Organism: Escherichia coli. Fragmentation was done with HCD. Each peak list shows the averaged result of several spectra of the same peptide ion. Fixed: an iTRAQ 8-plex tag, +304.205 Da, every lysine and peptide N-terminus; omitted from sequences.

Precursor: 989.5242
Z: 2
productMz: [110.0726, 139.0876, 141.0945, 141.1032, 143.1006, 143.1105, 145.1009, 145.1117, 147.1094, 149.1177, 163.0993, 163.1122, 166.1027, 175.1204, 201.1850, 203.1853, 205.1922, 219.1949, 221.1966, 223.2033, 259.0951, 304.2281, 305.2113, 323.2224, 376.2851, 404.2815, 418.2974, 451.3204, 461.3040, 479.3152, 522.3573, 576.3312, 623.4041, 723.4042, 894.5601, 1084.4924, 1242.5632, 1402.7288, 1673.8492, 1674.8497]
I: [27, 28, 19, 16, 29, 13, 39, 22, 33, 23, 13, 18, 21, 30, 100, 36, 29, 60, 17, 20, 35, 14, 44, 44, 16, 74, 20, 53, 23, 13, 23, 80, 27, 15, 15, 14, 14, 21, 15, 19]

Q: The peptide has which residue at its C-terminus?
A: That is lysine (K).

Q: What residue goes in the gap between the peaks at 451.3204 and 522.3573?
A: The separation is 71.0369, consistent with alanine (A) at residue mass 71.0371.

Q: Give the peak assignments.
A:
y_1 +K 451.3204
y_2 +A 522.3573
y_3 +T 623.4041
y_6 +SAI 894.5601
y_10 1402.7288
b_1 +V 404.2815
b_2 +G 461.3040
b_3 +N[Deamidated] 576.3312
b_4 +F 723.4042
b_7 +MDD 1084.4924
b_9 +SA 1242.5632
a_1 376.2851
cleaved tag 305.2113

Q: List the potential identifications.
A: VGN[Deamidated]FMDDSAITAK [high, 99%]

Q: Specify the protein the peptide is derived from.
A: Osmotically-inducible protein Y (osmY, P0AFH8), residues 50 to 62.

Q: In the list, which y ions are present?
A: y1, y2, y3, y6 and y10.

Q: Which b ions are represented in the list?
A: b1, b2, b3, b4, b7 and b9.

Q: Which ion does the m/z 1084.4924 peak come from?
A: m/z 1084.4924: b_7, the first 7 residues (VGNFMDD), charge 1+.